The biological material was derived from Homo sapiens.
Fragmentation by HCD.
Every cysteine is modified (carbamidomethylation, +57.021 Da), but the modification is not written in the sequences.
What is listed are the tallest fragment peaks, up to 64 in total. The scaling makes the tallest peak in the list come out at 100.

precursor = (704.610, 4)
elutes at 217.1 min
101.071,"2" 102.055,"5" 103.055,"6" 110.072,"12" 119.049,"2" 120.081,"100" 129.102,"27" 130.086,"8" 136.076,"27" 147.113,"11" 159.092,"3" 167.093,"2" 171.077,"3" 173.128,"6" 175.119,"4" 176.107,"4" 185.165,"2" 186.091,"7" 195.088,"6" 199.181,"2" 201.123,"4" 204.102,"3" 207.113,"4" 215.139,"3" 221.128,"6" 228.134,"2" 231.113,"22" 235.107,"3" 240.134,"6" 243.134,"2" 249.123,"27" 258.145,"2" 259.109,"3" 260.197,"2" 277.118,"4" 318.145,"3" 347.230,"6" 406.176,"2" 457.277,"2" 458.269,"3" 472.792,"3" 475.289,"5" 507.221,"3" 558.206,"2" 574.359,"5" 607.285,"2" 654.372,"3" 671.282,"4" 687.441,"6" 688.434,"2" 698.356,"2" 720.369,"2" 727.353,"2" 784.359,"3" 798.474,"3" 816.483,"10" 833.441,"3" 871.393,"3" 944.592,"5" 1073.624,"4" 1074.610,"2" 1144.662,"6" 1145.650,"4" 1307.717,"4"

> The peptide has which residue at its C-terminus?
Lysine (K).

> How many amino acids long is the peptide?
A total of 24 residues.

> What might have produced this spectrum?
EFFTSIGHM(ox)TDLIYAEKELVQSLK
Estimated confidence: 99%

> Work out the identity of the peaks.
120.081 (immonium F); 136.076 (immonium Y); 129.102 (y1-18); 249.123 (a2); 110.072 (immonium H); 147.113 (y1); 816.483 (y7); 130.086 (y1-17); 347.230 (y3); 240.134 (int(EK-18)); 195.088 (int(GH)); 173.128 (int(SI-28)); 1144.662 (y10); 687.441 (y6); 574.359 (y5); 475.289 (y4); 944.592 (y8); 102.055 (a1); 1307.717 (y11); 1073.624 (y9); 201.123 (int(SI)); 277.118 (b2); 207.113 (int(YA-28)); 259.109 (b2-18); 235.107 (int(YA)); 654.372 (y11^2); 215.139 (int(EL-28)); 798.474 (y7-18); 507.221 (b4-18); 458.269 (y4-17); 472.792 (y8^2); 457.277 (y4-18); 228.134 (int(VQ)); 167.093 (int(GH-28)); 260.197 (y2); 406.176 (b3-18); 243.134 (int(EL)); 101.071 (immonium Q); 258.145 (int(EK))